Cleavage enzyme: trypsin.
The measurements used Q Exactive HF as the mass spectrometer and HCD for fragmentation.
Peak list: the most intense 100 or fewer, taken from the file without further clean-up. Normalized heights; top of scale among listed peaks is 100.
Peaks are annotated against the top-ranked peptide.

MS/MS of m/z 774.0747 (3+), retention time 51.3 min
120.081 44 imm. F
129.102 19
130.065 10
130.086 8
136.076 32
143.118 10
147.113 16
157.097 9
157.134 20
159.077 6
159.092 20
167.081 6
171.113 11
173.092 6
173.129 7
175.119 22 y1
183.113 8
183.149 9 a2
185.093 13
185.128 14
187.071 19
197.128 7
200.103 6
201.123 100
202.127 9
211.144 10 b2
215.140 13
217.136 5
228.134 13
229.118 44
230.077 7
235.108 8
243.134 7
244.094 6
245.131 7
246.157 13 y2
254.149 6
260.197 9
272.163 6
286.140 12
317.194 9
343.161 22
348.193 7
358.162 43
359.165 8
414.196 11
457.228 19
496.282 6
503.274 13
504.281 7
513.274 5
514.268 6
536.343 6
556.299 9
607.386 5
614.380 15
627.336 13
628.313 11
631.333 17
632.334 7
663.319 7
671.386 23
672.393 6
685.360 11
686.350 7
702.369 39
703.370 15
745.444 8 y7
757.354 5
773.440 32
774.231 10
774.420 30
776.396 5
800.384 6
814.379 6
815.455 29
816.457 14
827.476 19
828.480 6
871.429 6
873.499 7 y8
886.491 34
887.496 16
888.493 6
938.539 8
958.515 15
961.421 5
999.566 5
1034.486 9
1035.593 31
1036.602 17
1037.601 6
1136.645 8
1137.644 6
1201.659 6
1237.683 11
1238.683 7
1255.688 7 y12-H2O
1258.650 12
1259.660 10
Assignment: IPFVTAAMDTVTEAQMAIAIAR [very likely, 90%]
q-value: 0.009
Precursor neutral mass: 2319.202 Da
Stretches of unproven order: I1-P2, F3-A14, M16-I20